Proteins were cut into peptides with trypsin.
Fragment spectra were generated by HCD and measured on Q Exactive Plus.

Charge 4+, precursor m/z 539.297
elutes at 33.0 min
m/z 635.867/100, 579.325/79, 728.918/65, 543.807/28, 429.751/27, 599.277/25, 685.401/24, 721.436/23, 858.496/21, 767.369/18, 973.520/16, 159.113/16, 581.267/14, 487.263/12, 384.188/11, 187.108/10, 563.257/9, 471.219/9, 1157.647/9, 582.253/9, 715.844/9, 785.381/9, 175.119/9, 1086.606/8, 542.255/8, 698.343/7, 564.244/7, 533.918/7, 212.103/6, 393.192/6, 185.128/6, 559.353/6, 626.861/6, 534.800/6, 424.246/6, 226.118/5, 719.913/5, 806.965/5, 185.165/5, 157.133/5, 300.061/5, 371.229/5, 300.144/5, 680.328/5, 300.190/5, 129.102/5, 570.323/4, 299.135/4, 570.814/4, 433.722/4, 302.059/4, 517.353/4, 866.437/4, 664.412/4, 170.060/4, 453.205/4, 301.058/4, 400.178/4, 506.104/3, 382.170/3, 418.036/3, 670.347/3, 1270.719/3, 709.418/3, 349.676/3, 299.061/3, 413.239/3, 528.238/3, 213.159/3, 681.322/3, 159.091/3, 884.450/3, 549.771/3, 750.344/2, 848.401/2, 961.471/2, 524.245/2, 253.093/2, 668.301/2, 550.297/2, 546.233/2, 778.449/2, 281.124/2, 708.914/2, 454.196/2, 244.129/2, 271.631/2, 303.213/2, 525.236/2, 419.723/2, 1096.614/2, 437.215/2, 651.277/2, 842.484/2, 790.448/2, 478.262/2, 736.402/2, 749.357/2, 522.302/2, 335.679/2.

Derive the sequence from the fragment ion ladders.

In neutral form, the 4+ precursor at m/z 539.297 has a mass of 2153.159 Da.

From a start of water plus a proton (19.018), the y ions read from the C-terminal end:
y1 175.119: +156.101 = R
y2 303.213: +128.094 = K
y? 664.412: +361.199 = an unassigned stretch
y? 721.436: +57.024 = G
y? 858.496: +137.060 = H
y? 973.520: +115.024 = D
y? 1086.606: +113.086 = L/I
y? 1157.647: +71.041 = A
y? 1270.719: +113.072 = L/I
Whole peptide (MH+) minus the last y ion: 883.45 = an unassigned stretch

For the b series, read from the N-terminus and start from a proton (1.007):
b2 212.103: +211.096 = maybe N + P; order not shown
b3 299.135: +87.032 = S
b4 400.178: +101.043 = T
b5 471.219: +71.041 = A
b6 542.255: +71.036 = A
b7 599.277: +57.022 = G
b8 698.343: +99.066 = V
b9 785.381: +87.038 = S
b10 884.450: +99.069 = V

Result: <211.096>STAAGVSVLALDHG<361.199>KR, incomplete where a mass is shown. Leu and Ile weigh the same, so both are written L.

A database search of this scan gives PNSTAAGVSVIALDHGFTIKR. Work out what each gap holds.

- PN: calculated 211.096, observed 211.096
- FTI: calculated 361.200, observed 361.199
Whole peptide: calculated 2153.159 Da, measured 2153.159.

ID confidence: almost certain, 99%
Peaks accounted for: int(IA-CO) 157.133, int(VS-CO) 159.113, y1 175.119, int(IA) 185.128, int(VI-CO) 185.165, int(VS) 187.108, b2 212.103, int(VI) 213.159, int(TAA-H2O) 226.118, int(TAA) 244.129, int(DH) 253.093, b3-H2O 281.124, b3 299.135, int(SVI) 300.190, y2 303.213, int(SVIA) 371.229, b4-H2O 382.170, b4 400.178, int(IALD) 413.239, y11 3+ 424.246, y7 2+ 429.751, int(ALDH) 437.215, b5-H2O 453.205, b5-NH3 454.196, b5 471.219, y8-H2O 2+ 478.262, y8 2+ 487.263, b6-H2O 524.245, b6-NH3 525.236, prec-H2O 4+ 534.800, b6 542.255, y9 2+ 543.807, y10-H2O 2+ 570.323, y10-NH3 2+ 570.814, y10 2+ 579.325, b7-H2O 581.267, b7-NH3 582.253, b7 599.277, y11-H2O 2+ 626.861, y11 2+ 635.867, y5 664.412, a8 670.347, b8-H2O 680.328, b8-NH3 681.322, y12 2+ 685.401, b8 698.343, y13-H2O 2+ 719.913, y6 721.436, y13 2+ 728.918, b9-H2O 767.369, y14 2+ 778.449, b9 785.381, y15 2+ 806.965, y16 2+ 842.484, y7 858.496, b10-H2O 866.437, b10 884.450, y8 973.520, y9 1086.606, y10 1157.647, y11 1270.719